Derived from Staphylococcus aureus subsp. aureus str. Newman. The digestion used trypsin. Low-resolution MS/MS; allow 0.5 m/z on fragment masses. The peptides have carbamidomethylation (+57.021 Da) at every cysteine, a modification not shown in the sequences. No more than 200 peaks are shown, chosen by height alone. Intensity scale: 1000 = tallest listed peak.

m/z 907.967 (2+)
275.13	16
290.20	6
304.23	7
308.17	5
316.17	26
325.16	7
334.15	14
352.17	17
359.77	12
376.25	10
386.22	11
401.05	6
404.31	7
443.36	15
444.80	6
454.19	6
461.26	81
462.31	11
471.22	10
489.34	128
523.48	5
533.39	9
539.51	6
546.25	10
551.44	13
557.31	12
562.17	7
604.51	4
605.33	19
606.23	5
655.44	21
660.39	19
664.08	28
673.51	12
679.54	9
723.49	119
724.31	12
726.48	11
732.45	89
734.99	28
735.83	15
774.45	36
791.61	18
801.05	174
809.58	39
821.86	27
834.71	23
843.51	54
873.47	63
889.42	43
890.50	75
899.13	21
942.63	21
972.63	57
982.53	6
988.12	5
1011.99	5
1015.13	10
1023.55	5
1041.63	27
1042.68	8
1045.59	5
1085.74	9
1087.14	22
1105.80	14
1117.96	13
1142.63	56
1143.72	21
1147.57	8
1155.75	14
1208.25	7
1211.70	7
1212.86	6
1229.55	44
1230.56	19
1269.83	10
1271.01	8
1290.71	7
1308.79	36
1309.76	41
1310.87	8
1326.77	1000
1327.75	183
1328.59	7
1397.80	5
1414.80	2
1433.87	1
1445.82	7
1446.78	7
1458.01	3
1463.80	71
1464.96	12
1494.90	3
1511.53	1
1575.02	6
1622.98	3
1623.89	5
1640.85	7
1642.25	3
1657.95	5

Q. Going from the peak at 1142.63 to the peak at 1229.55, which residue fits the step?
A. The spacing of 86.92 matches serine (S), whose residue mass is 87.03.

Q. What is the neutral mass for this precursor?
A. The m/z less the proton mass (1.00728), all multiplied by 2, is 1813.919 Da.

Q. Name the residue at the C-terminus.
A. R, that is, arginine.

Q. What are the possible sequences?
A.
#1 ITHHPSGIVVNNQNER - 0.99

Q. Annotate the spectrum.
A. y6 774.45, y7 873.47, y8 972.63, y10 1142.63, y11 1229.55, y12 1326.77, y12++ 664.08, y13 1463.80, y13++ 732.45, y14++ 801.05, b4 489.34, b8 843.51, b9 942.63, b10 1041.63, y12-H2O 1308.79, y12-NH3 1309.76, y13-H2O++ 723.49, b6-H2O 655.44, a4 461.26, p-H2O++ 899.13, b10 iso1 1042.68, y10 iso1 1143.72, y11 iso1 1230.56, y12-NH3 iso1 1310.87, y12 iso1 1327.75, y13 iso1 1464.96

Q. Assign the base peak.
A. m/z 1326.77: y12, the last 12 residues (PSGIVVNNQNER), charge 1+.

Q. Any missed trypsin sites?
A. None were missed.

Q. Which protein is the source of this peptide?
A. Peptide chain release factor 2 (prfB, Q99VM1), residues 263 to 278.

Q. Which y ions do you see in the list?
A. y6, y7, y8, y10, y11, y12, y13 and y14.